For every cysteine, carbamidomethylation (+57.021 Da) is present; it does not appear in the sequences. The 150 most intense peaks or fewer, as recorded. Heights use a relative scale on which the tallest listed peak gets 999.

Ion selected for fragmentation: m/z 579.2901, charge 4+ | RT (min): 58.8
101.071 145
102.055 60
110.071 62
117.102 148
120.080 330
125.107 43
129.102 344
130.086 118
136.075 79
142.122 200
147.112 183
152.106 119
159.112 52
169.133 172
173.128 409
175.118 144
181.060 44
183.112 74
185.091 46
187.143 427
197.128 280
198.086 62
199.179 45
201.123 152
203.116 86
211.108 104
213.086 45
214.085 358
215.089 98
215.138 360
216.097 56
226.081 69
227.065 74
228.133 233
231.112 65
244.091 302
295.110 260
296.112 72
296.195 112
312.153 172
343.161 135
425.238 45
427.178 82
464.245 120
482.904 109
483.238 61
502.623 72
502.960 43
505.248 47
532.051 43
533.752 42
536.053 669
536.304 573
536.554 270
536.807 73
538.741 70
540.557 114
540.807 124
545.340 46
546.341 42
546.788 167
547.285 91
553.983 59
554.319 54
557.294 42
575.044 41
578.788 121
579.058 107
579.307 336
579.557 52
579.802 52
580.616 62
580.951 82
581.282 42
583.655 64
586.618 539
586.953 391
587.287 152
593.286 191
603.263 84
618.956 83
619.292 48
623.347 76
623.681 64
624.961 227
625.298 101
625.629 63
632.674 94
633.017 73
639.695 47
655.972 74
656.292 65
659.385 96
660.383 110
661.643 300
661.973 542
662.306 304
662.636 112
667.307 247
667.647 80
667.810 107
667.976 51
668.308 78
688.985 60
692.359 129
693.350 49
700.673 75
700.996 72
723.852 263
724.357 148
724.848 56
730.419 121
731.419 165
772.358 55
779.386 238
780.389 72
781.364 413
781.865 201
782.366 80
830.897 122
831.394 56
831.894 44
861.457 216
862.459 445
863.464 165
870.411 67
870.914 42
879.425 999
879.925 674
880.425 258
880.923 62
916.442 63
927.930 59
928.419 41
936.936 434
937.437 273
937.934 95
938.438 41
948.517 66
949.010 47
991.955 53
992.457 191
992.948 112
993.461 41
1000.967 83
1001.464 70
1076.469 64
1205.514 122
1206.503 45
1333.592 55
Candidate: LTVQDPVDIKECHSVETSTR, confident
Mass error: +1.8 ppm | Share of listed intensity explained: 52% | Cleavages seen: 16 of 19 | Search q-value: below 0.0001 | Protein's organism: Marchantia polymorpha
Fragment ions: imm. Q 101.07 | imm. E 102.06 | imm. H 110.07 | TV-CO internal 173.13 | y(1) 175.12 | TV-H2O internal 183.11 | DP-CO internal 185.09 | a(2) 187.14 | b(2)-H2O 197.13 | TV internal 201.12 | DP internal 213.09 | b(2) 215.14 | QD-CO internal 216.10 | VQ internal 228.13 | QD internal 244.09 | b(3)-H2O 296.20 | DPV internal 312.15 | VQD internal 343.16 | b(4)-NH3 425.24 | DPVD internal 427.18 | y(4) 464.25 | y(12)(3+) 482.90 | y(12)(3+) isotope 483.24 | y(9)(2+) 538.74 | b(5) 557.29 | y(15)(3+) 586.62 | y(15)(3+) isotope 586.95 | y(15)(3+) 2nd isotope 587.29 | y(5) 593.29 | y(10)(2+) 603.26 | y(16)(3+) 624.96 | y(16)(3+) isotope 625.30 | y(16)(3+) 2nd isotope 625.63 | y(11)(2+) 667.31 | y(11)(2+) isotope 667.81 | y(11)(2+) 2nd isotope 668.31 | y(6) 692.36 | y(18)(3+) 700.67 | y(12)(2+) 723.85 | y(12)(2+) isotope 724.36 | y(13)-H2O(2+) 772.36 | y(7) 779.39 | y(7) isotope 780.39 | y(13)(2+) 781.36 | y(13)(2+) isotope 781.87 | y(13)(2+) 2nd isotope 782.37 | y(14)(2+) 830.90 | y(14)(2+) isotope 831.39 | y(14)(2+) 2nd isotope 831.89 | y(15)-H2O(2+) 870.41 | y(15)-H2O(2+) isotope 870.91 | y(15)(2+) 879.43 | y(15)(2+) isotope 879.93 | y(15)(2+) 2nd isotope 880.43 | y(15)(2+) 3rd isotope 880.92 | y(8) 916.44 | y(16)-H2O(2+) 927.93 | y(16)-NH3(2+) 928.42 | y(16)(2+) 936.94 | y(16)(2+) isotope 937.44 | y(16)(2+) 2nd isotope 937.93 | y(16)(2+) 3rd isotope 938.44 | y(17)-H2O(2+) 991.96 | y(17)-NH3(2+) 992.46 | y(17)(2+) 1000.97 | y(17)(2+) isotope 1001.46 | y(9) 1076.47 | y(10) 1205.51

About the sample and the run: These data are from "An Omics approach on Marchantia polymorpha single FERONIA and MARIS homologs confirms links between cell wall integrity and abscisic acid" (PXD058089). The origin of the sample is Marchantia polymorpha. The sample: run type: fraction series; material: thallus with rhizoids; pooled conditions: Tak-1, Tak-2, Mpfer-1, Mpmri-1; extract: strong cation exchange fractionation; fraction: SCX fraction 8. The digestion used trypsin. Setup: Q Exactive Plus, HCD.